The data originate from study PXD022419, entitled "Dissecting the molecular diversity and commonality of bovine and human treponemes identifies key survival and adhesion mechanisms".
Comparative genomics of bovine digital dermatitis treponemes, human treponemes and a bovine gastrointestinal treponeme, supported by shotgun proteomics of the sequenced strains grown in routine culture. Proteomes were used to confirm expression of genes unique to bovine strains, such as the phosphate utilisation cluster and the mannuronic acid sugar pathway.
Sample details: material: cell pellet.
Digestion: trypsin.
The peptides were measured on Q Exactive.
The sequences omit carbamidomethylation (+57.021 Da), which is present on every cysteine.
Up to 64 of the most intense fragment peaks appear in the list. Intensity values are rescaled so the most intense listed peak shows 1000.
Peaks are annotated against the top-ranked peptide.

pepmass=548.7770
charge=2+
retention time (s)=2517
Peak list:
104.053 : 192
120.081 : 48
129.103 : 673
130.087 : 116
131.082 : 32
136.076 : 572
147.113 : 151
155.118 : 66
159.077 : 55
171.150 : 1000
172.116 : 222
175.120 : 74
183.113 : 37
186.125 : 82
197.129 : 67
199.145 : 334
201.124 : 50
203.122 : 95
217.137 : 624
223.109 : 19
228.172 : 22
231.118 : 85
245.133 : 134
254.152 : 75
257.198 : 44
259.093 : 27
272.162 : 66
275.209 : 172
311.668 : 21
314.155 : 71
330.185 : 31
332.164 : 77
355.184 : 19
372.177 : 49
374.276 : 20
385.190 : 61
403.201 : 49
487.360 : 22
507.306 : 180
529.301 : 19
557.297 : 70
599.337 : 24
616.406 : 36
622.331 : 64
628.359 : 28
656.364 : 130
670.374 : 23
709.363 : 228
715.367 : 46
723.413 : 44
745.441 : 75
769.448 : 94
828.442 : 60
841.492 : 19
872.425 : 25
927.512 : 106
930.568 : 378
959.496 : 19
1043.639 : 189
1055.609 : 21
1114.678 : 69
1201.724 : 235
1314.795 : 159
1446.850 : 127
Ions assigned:
- 175.120: y1
- 507.306: y4
- 254.152: y4++
- 622.331: y5
- 311.668: y5++
- 709.363: y6
- 355.184: y6++
- 872.425: y7
- 197.129: a2
- 120.081: F immonium
- 136.076: Y immonium
Proposed peptides:
- (-17.03)-QLYSDGFKR (prob. 0.98)
Modifications: cyclisation to pyroglutamate on the N-terminus | Elemental formula: C50H73N13O15 | Calculated monoisotopic mass: 1095.5349 Da | Bond coverage: 5 of 8 | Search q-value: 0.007 | Neutral mass: 1095.539 Da | Stretches of unproven order: Q1-L2, G6-K8